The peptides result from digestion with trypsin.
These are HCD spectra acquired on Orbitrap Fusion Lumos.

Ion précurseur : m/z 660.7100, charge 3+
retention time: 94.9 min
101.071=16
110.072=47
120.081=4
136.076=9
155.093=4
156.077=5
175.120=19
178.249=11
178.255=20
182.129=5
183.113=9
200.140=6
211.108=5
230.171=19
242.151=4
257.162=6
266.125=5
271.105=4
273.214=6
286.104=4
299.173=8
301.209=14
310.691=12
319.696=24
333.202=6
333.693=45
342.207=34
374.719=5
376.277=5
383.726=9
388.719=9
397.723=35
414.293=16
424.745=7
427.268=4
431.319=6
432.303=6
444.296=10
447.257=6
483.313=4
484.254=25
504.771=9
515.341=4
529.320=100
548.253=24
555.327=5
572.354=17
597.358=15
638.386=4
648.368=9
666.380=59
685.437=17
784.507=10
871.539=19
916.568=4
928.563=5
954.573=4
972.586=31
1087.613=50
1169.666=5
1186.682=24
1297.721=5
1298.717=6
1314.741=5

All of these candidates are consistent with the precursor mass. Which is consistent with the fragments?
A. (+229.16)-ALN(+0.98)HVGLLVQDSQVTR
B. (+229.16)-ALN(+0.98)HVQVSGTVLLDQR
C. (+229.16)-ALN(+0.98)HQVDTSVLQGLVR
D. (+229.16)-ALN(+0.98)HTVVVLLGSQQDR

Result: C, (+229.16)-ALN(+0.98)HQVDTSVLQGLVR. The matched b and y ions number 8 for A, 9 for B, 18 for C and 7 for D.

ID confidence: 99%
Peak labels: 101.071 -> imm Q, 110.072 -> imm H, 175.120 -> y1, 230.171 -> whole tag, 242.151 -> int(LQ), 257.162 -> y2-NH3, 266.125 -> int(HQ), 273.214 -> a1, 299.173 -> int(LQG), 301.209 -> b1, 333.693 -> b4++, 388.719 -> b5-H2O++, 397.723 -> b5++, 414.293 -> b2, 427.268 -> y4-NH3, 444.296 -> y4, 447.257 -> b6++, 504.771 -> b7++, 529.320 -> b3, 555.327 -> y5-NH3, 572.354 -> y5, 638.386 -> a4, 648.368 -> b4-H2O, 666.380 -> b4, 685.437 -> y6, 784.507 -> y7, 871.539 -> y8, 954.573 -> y9-H2O, 972.586 -> y9, 1087.613 -> y10, 1169.666 -> y11-NH3, 1186.682 -> y11, 1297.721 -> y12-NH3, 1298.717 -> y12-NH3 isotope, 1314.741 -> y12